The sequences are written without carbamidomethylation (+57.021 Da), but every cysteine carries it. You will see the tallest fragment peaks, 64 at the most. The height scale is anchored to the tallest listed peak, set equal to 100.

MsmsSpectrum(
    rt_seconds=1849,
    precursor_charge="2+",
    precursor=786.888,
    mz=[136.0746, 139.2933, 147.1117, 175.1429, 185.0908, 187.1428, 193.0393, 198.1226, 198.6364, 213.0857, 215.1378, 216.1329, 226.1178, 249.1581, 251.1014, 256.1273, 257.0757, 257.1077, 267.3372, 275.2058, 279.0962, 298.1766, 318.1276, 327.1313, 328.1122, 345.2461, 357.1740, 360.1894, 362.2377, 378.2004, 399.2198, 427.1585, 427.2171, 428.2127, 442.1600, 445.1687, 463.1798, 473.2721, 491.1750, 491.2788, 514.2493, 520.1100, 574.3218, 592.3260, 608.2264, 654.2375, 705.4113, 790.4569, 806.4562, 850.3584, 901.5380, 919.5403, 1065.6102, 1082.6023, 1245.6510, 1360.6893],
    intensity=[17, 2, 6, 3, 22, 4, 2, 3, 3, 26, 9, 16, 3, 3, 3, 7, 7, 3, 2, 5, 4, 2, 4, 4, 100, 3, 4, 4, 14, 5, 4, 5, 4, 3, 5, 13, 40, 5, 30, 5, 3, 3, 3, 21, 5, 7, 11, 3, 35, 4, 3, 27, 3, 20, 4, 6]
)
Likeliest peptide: (+26.02)-ADDYYITITESKK
Estimated confidence: high
Matched intensity: 83%; Protein: DNA-binding protein (Fjoh_2199, A5FHT6); Measured neutral mass: 1571.761 Da
Peak identities:
mz,ion
328.11,b3
463.18,a4
806.46,y7
491.18,b4
919.54,y8
213.09,b2
185.09,a2
592.33,y5
1082.60,y9
136.07,immonium Y
216.13,int(SK)
362.24,y3
705.41,y6
215.14,int(IT)
654.24,b5
147.11,y1
1360.69,y11
442.16,int(DYY)
491.28,y4
473.27,y4-H2O
378.20,int(YIT)
275.21,y2
187.14,int(IT-CO)
360.19,int(YIT-H2O)
850.36,b7-H2O
327.13,int(YY)
279.10,int(DY)
318.13,int(TES)
901.54,y8-H2O
198.12,int(SK-H2O)
574.32,y5-H2O
251.10,int(DY-CO)

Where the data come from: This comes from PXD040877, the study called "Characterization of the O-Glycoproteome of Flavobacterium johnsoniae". This sample is of Flavobacterium johnsoniae UW101 origin. Conditions of this sample: strain: UW101; material: soluble fraction; extract: SDS-PAGE gel bands, trypsin digest. The proteins had been digested by trypsin. Which instrument? Orbitrap Fusion Lumos.